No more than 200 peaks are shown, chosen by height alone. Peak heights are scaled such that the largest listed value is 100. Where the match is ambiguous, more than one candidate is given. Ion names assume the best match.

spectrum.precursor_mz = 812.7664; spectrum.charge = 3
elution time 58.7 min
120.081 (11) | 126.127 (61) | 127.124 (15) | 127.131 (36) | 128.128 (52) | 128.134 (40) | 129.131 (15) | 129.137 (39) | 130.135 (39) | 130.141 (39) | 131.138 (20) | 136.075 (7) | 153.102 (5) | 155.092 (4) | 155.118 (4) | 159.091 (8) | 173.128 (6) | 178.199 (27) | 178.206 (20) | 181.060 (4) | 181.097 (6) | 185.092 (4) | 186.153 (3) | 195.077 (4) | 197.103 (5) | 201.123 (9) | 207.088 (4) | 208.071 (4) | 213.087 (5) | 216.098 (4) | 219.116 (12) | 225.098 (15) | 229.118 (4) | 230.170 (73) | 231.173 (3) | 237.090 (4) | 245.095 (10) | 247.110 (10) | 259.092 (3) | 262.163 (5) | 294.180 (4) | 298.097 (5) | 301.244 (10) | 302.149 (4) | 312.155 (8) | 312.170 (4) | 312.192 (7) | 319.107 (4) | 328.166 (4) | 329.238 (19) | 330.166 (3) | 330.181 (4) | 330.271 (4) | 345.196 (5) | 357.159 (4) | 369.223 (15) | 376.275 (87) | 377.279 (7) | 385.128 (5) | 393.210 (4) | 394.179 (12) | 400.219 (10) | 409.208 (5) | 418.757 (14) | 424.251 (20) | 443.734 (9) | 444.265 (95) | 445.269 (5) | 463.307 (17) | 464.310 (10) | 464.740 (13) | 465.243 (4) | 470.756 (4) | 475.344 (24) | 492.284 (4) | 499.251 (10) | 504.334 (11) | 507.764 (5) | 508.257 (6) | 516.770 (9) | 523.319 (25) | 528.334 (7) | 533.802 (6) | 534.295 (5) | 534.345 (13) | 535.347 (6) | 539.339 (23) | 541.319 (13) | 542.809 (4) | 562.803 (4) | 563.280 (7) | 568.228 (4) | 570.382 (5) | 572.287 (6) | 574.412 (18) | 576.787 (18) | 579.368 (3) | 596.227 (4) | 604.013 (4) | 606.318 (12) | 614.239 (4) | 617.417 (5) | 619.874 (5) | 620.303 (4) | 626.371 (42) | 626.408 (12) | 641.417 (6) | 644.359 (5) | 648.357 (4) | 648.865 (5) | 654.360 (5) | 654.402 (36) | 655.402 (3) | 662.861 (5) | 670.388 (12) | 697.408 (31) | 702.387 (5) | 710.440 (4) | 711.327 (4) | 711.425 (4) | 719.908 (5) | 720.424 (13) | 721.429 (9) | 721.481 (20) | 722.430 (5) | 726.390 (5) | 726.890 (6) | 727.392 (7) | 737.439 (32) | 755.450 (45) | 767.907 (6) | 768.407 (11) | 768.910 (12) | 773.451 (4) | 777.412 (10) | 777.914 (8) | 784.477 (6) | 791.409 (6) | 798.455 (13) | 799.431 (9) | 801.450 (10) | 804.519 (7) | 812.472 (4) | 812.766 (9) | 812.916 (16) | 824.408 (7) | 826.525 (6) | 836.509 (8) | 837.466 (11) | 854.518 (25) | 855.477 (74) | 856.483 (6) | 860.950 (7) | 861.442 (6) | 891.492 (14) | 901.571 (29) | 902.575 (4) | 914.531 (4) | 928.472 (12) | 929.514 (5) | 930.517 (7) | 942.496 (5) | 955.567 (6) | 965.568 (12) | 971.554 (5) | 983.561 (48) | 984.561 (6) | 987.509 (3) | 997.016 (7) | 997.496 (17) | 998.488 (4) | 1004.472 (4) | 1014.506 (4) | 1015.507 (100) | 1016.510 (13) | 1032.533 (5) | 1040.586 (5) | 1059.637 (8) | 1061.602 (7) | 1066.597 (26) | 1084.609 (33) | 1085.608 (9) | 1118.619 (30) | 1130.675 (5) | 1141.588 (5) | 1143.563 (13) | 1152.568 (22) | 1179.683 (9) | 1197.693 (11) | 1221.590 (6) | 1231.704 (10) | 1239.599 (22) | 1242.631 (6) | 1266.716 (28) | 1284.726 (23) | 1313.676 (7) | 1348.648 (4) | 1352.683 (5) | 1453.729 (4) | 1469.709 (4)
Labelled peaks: y7 1015.51, b2 444.27, y1 376.28, y6 855.48, intact tag 230.17, reporter ion 126.13, reporter ion 128.13, b7 983.56, b5 755.45, y3 626.37, reporter ion 128.13, reporter ion 129.14, reporter ion 130.14, reporter ion 130.14, reporter ion 127.13, b4 654.40, b8 1084.61, b5-H2O 737.44, y4 697.41, b10-H2O 1266.72, b8-H2O 1066.60, b6 854.52, y2 539.34, b10 1284.73, y8 1152.57, y9 1239.60, reporter ion 131.14, b1 329.24, y8++ 576.79, y7-H2O 997.50, reporter ion 129.13, reporter ion 127.12, int SH 225.10, y5 798.46, b3 541.32, y7 M+1 1016.51, a4 626.41, b9 1197.69, y6-H2O 837.47, y7-H2O++ 499.25, a1 301.24, b9-H2O 1179.68, int TV 201.12, b8 M+1 1085.61, prec+++ 812.77, int TVE-H2O 312.16, b6-H2O 836.51, int PIT 312.19, y16++ 997.02, imm Y 136.08, y1 M+1 377.28, a6 826.53, y6 M+1 856.48, b7 M+1 984.56, a7 955.57, y9-H2O 1221.59, y7++ 508.26, b12++ 791.41, int TV-CO 173.13, int DP 213.09, b2 M+1 445.27, int SH-CO 197.10, int SHC(cam) 385.13, int HC(cam) 298.10, b11-H2O++ 702.39, y10 1352.68, int PIT-H2O 294.18, int DP-CO 185.09, int SH-H2O 207.09, int C(cam)GT 319.11, y11 1453.73, int VE 229.12, y9++ 620.30, b4 M+1 655.40, intact tag M+1 231.17, int TVE 330.17
Sequences that fit: {"(tmt)-VDPITVETLSHC(cam)GTASYK(tmt)": 0.99}
Modified residues: a TMT 6/10/11-plex tag on the N-terminus, carbamidomethylation on C12 and a TMT 6/10/11-plex tag on K18
Calculated mass: 2435.2772 Da
Share of listed intensity explained: 62%
Protein: Phosphatidate phosphatase LPIN2 (Lpin2, Q99PI5)
Observed mass: 2435.277 Da
Residues whose order the peaks leave open: none

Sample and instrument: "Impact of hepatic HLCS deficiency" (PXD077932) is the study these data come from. The biological source of the sample is Mus musculus. Sample details: run type: fraction series; material: liver; genotype: Hlcs floxed; time: 24 h fasted; tmt mix: eGFP-injected control and iCre-injected Hlcs liver knockout; fraction: 5. Peptides were produced with trypsin as the protease. Precursors were fragmented using HCD; instrument: Orbitrap Fusion Lumos.